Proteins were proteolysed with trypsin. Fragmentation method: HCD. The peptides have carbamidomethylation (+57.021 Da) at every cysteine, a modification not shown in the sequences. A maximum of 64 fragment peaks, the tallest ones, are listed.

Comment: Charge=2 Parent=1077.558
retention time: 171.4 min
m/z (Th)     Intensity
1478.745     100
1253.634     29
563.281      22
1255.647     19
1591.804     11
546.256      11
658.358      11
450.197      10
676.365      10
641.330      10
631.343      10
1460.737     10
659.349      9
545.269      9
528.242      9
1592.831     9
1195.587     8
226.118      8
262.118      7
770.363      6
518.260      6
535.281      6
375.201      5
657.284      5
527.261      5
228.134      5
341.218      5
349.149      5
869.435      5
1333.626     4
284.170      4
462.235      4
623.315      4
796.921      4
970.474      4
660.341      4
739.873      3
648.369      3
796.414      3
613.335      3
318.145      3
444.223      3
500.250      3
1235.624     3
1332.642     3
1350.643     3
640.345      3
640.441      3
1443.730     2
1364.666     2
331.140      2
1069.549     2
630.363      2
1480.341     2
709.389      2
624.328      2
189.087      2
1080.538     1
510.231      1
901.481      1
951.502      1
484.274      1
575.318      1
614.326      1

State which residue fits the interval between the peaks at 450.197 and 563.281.
Measured gap 113.084 versus residue mass 113.084: a match to leucine or isoleucine (L/I).

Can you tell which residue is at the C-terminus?
Residue: lysine (K).

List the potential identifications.
TSFNLLPQPSSIVLEEDHK - 0.99

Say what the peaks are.
y2+ = 284.170 | y4+ = 528.242 | y5+ = 657.284 | y6+ = 770.363 | y7+ = 869.435 | y9+ = 1069.549 | y9++ = 535.281 | y11+ = 1253.634 | y13+ = 1478.745 | y13++ = 739.873 | y14++ = 796.414 | b2+ = 189.087 | b4+ = 450.197 | b5+ = 563.281 | b6+ = 676.365 | b8+ = 901.481 | y4-H2O+ = 510.231 | y11-H2O+ = 1235.624 | y12-NH3+ = 1364.666 | y13-H2O+ = 1460.737 | b3-H2O+ = 318.145 | b5-H2O+ = 545.269 | b5-NH3+ = 546.256 | b6-H2O+ = 658.358 | a6+ = 648.369 | int. PQ = 226.118 | int. NL = 228.134 | int. FN = 262.118 | int. SFN-H2O = 331.140 | int. NLL = 341.218 | int. SFN = 349.149 | int. FNL = 375.201 | int. SFNL = 462.235 | int. PSSIV = 484.274 | y14++ M+1 = 796.921

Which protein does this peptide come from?
Zinc finger CCHC domain-containing protein 8 (ZCCHC8, Q6NZY4), residues 134 to 152.

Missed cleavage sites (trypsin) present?
None.